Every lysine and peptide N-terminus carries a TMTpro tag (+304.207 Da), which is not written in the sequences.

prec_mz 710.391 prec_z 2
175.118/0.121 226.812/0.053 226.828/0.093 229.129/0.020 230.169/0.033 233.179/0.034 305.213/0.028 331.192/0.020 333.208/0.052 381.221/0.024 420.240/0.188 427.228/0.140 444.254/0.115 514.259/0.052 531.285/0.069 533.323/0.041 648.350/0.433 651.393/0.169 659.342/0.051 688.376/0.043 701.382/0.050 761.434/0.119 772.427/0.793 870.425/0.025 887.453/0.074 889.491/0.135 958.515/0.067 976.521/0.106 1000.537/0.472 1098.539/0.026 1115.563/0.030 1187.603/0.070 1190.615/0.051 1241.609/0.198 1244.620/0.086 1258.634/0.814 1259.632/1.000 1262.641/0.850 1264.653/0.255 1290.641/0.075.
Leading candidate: DIDIQSPTAR (secure)
Modified residues: only the fixed ones
Chemical formula: C54[13C]7H103N15[15N]2O21
Monoisotopic mass: 1418.7690 Da
Matched intensity: 44%
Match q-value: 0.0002
Neutral mass: 1418.767 Da
Annotated peaks:
y1	175.118
y2-NH3	229.129
whole tag	305.213
b1	420.240
y4-NH3	427.228
y4	444.254
y5-NH3	514.259
y5	531.285
b2	533.323
b3	648.350
y6	659.342
prec-H2O++	701.382
b4	761.434
y7	772.427
y8-NH3	870.425
y8	887.453
b5	889.491
b6-H2O	958.515
b6	976.521
y9	1000.537

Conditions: Enzyme: trypsin. Analysis was carried out on Orbitrap Fusion Lumos.